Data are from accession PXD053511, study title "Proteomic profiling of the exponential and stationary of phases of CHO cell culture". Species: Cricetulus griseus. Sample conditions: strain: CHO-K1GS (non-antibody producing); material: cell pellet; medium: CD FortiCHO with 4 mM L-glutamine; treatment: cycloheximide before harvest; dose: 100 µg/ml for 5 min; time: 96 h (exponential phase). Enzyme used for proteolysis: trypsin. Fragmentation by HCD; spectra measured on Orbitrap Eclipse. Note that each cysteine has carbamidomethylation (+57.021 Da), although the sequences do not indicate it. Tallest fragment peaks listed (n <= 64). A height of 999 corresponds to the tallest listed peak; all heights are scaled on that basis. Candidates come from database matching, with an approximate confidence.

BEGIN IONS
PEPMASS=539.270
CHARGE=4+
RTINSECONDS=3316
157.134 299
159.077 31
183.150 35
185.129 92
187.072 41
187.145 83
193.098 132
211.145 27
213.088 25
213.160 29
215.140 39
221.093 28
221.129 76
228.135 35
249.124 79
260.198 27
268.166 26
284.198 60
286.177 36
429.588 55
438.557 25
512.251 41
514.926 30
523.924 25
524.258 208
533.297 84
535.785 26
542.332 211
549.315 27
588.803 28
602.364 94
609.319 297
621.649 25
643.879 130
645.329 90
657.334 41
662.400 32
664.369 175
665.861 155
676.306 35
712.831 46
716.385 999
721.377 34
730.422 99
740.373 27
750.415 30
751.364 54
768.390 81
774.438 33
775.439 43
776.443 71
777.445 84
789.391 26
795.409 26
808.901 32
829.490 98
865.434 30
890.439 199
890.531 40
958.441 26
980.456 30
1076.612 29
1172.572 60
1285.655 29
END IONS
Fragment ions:
- 774.44: y7
- 740.37: y13 2+
- 808.90: y14 2+
- 621.65: y16 3+
- 645.33: y17 3+
- 221.09: b2
- 286.18: y5-NH3 2+
- 193.10: a2
Top hit: GYAFVHFETQEAADKAIEK (confidence 0.90)
Chemical formula: C98H144N24O31 | Calculated mass: 2153.0429 Da | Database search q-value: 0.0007